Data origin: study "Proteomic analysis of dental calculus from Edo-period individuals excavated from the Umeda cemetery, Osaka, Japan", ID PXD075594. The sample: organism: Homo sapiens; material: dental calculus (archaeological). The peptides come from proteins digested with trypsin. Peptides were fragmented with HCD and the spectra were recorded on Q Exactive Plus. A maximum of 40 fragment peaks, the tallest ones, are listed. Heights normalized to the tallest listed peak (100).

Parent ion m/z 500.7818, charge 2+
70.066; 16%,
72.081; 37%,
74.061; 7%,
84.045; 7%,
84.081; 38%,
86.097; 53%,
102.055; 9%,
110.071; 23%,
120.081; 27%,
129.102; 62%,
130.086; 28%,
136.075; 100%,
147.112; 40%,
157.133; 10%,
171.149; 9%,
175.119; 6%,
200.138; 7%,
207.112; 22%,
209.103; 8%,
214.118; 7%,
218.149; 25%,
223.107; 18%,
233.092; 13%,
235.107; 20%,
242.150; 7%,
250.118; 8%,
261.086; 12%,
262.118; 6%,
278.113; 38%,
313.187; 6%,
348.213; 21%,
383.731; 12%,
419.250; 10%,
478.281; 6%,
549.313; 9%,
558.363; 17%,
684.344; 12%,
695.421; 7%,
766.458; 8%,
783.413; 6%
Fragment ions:
- 147.112: y1 +K
- 218.149: y2 +A
- 558.363: y6
- 695.421: y7 +H
- 348.213: y7++
- 766.458: y8 +A
- 383.731: y8++
- 419.250: y9++ +A
- 235.107: b2 +YA
- 684.344: b7
- 783.413: b8 +V
- 129.102: y1-H2O
- 130.086: y1-NH3
- 200.138: y2-H2O
- 207.112: a2
- 209.103: internal AH
- 242.150: internal GLA
- 72.081: V immonium
- 84.081: K-NH3 immonium
- 86.097: L/I immonium
- 110.071: H immonium
- 136.075: Y immonium
Best match: YAAHGLAVAK 99%
Mods: none | Elemental formula: C46H73N13O12 | Theoretical neutral mass: 999.5502 Da | Precursor error: -1.1 ppm | Matched intensity: 73% | Backbone bonds with an ion: 7 of 9 | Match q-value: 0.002 | Residues whose order the peaks leave open: G5-A7